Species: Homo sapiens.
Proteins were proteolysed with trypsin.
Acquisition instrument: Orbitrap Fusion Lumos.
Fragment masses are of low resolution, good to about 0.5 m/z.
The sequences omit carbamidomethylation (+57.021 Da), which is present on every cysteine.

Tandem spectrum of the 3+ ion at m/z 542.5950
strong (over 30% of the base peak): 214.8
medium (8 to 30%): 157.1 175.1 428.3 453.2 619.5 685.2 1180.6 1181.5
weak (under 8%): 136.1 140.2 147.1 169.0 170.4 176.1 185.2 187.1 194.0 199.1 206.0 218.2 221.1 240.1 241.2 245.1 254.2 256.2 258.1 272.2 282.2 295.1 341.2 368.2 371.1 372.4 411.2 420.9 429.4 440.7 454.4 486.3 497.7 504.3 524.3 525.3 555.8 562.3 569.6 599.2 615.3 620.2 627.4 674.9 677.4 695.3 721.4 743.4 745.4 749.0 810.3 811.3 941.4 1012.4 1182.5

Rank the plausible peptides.
EGAMDELHSLDPRR (0.99)

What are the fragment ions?
y_1 +R 175.1, y_3 +PR 428.3, y_3 2+ 214.8, y_6 +SLD 743.4, y_10 2+ 619.5, y_11 2+ +M 685.2, y_13 2+ +GA 749.0, b_2 +EG 187.1, b_3 +A 258.1, b_5 +MD 504.3, y_1-H2O 157.1, y_3-NH3 411.2, b_2-H2O 169.0, b_3-H2O 240.1, b_4-H2O 371.1, b_6-H2O 615.3, b_11-H2O 1180.6, y_3 13C 429.4

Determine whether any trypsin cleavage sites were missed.
Yes, 1: after R13.

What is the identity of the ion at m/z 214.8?
mz=214.8; ion=y_3 2+; description=the last 3 residues (PRR), charge 2+

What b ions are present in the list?
b2, b3 and b5.